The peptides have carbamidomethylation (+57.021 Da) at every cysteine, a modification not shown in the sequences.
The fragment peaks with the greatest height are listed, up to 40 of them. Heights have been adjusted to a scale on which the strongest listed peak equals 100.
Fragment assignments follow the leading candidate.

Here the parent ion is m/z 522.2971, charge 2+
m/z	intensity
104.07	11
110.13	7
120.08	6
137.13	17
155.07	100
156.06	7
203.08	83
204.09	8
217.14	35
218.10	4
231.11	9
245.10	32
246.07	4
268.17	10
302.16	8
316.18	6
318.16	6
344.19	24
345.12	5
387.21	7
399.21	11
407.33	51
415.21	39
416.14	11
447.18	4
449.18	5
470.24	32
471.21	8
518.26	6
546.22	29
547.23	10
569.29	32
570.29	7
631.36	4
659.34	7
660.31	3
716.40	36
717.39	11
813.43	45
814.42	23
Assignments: 104.07 Imm-M; 120.08 Imm-F; 137.13 y1-H2O; 155.07 y1; 203.08 a2; 231.11 b2; 268.17 y2; 399.21 y3; 407.33 y7++; 447.18 a4; 470.24 y4; 471.21 y4 iso1; 546.22 a5; 569.29 y5; 570.29 y5 iso1; 716.40 y6; 717.39 y6 iso1; 813.43 y7; 814.42 y7 iso1
Leading candidate: VMPFVAMIK(+8)
Posterior probability: 0.99
Modified residues: a heavy SILAC label on K9
Chemical formula: C43[13C]6H82N8[15N]2O10S2
Theoretical neutral mass: 1042.5799 Da
Protein: Leucine--tRNA ligase, cytoplasmic (LARS1, Q9P2J5)
Location: 989-997
Protein's organism: Homo sapiens
Measured neutral mass: 1042.580 Da

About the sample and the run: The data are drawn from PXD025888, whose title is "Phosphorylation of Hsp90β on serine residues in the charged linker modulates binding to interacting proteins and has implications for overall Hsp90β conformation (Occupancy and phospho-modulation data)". Sample species: Homo sapiens. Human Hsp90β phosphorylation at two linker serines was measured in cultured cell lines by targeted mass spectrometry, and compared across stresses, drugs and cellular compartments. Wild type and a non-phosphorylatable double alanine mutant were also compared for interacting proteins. MS instrument: Orbitrap Fusion. Fragment tolerance: 0.5 m/z.